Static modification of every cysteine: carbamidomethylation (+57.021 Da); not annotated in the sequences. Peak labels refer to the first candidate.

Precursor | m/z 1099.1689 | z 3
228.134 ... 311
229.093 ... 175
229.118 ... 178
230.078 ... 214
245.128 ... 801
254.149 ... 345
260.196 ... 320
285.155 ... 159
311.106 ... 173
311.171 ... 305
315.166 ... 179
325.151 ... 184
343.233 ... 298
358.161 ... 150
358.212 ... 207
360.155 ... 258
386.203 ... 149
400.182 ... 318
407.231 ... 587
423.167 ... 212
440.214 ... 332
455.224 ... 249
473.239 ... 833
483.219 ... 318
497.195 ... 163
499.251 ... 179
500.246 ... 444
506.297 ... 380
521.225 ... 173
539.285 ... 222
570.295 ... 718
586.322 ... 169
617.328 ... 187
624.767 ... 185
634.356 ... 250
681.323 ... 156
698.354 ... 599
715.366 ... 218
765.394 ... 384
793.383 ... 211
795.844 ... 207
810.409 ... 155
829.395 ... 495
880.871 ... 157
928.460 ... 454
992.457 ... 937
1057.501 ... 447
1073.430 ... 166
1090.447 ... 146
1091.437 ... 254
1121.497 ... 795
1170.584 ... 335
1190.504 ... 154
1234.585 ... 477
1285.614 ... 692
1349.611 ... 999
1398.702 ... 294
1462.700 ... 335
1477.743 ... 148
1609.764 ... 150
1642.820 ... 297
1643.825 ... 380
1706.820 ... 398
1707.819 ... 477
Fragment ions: y2 (260.196) | y3 (407.231) | y4 (570.295) | y5 (698.354) | y6 (829.395) | y7 (992.457) | y8 (1121.497) | y9 (1234.585) | y10 (1349.611) | y11 (1462.700) | y12 (1609.764) | y13 (1706.820) | b4 (386.203) | b5 (500.246) | b8 (810.409) | b10 (1091.437) | b11 (1190.504) | y3-CH4SO (343.233) | y4-CH4SO (506.297) | y5-CH4SO (634.356) | y5-NH3 (681.323) | y6-CH4SO (765.394) | y7-CH4SO (928.460) | y8-CH4SO (1057.501) | y9-CH4SO (1170.584) | y10-CH4SO (1285.614) | y11-CH4SO (1398.702) | y13-CH4SO (1642.820) | b3-H2O (254.149) | b5-NH3 (483.219) | b8-NH3 (793.383) | b10-H2O (1073.430) | int. LN (228.134) | int. NN (229.093) | int. ID (229.118) | int. ND (230.078) | int. PF (245.128) | int. GIN (285.155) | int. YM[Oxidation] (311.106) | int. PNV (311.171) | int. SLN (315.166) | int. DLE (358.161) | int. PFI (358.212) | int. DPF (360.155) | int. GIND (400.182) | int. YMQ (423.167) | int. INDP (440.214) | int. DPFI (473.239) | int. DLEY (521.225) | int. PFIDL (586.322) | int. PFIDLE (715.366) | y13-CH4SO iso1 (1643.825) | y13 iso1 (1707.819)
Assignment: ASLNNPNVEVVGINDPFIDLEYMQYM[Oxidation]LK plus an iron(III) ion in place of three protons (+52.911 Da), site not determined
Conf.: good, 90%
Protein match: Glyceraldehyde-3-phosphate dehydrogenase (Cthe_0137, A3DBP9) | Location: 20-47 | Protein's organism: Acetivibrio thermocellus | Measured neutral mass: 3294.485 Da

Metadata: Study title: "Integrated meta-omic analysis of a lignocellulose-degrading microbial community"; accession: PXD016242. Experimental condition: organism: SEM1b microbial consortium (Ruminiclostridium thermocellum, Coprothermobacter proteolyticus, Methanothermobacter thermautotrophicus and others); material: cells from culture; medium: spruce cellulose medium; time: 13 h. Peptides were generated by digestion with trypsin. The instrument was Q Exactive, and the fragmentation method was HCD.